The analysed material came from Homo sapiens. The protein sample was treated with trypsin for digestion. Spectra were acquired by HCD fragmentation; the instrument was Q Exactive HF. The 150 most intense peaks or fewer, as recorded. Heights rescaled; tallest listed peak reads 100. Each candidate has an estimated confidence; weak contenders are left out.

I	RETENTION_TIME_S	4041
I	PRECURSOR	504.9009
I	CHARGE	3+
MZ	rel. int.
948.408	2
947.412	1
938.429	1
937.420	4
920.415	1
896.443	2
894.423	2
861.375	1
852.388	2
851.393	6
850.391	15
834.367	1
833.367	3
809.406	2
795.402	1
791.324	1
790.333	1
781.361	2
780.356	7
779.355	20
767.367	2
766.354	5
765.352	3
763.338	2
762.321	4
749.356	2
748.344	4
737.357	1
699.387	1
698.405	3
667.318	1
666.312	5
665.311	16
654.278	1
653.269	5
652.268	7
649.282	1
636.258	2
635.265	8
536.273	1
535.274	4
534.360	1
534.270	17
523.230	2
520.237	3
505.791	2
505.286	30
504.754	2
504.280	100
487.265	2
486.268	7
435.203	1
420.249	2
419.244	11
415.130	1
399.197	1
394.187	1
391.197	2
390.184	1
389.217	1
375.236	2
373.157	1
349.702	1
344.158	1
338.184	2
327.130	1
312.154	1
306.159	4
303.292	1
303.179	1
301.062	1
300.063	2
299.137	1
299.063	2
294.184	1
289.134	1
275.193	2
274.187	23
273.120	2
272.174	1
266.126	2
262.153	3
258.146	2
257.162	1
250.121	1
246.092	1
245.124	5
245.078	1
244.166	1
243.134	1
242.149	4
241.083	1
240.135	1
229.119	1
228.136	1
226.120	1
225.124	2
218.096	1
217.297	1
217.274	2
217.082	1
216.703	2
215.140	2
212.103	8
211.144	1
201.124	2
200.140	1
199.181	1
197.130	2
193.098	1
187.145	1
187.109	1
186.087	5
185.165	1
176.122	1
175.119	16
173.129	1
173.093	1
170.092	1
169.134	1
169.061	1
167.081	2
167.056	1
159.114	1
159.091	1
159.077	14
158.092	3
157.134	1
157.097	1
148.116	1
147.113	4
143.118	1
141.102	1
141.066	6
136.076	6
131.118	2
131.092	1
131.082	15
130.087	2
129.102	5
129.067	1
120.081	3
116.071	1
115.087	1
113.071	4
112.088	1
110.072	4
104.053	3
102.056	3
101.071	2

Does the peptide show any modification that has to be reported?
No.

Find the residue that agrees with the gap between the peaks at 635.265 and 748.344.
gap=113.079; residue=leucine or isoleucine (L/I); residue mass=113.084

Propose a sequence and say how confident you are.
1) HQGAEELLDEESR (0.99)

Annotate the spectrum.
175.12 [y1 +R]; 262.15 [y2 +S]; 391.20 [y3 +E]; 520.24 [y4 +E]; 635.27 [y5 +D]; 748.34 [y6 +L]; 266.13 [b2 +HQ]; 394.19 [b4 +GA]; 523.23 [b5 +E]; 652.27 [b6 +E]; 765.35 [b7 +L]; 158.09 [y1-NH3]; 245.12 [y2-NH3]; 737.36 [a7]; 101.07 [imm. Q]; 102.06 [imm. E]; 110.07 [imm. H]; 112.09 [imm. R-NH3]; 176.12 [y1 13C]; 653.27 [b6 13C]; 654.28 [b6 13C2]

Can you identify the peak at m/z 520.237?
The annotation at m/z 520.237 is y4, which stands for the last 4 residues (EESR), charge 1+.

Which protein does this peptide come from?
Coiled-coil domain-containing protein 93 (CCDC93, Q567U6), residues 185 to 197.

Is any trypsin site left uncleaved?
There are none.

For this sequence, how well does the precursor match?
By calculation the m/z is 504.9023, which means an error of -2.9 ppm.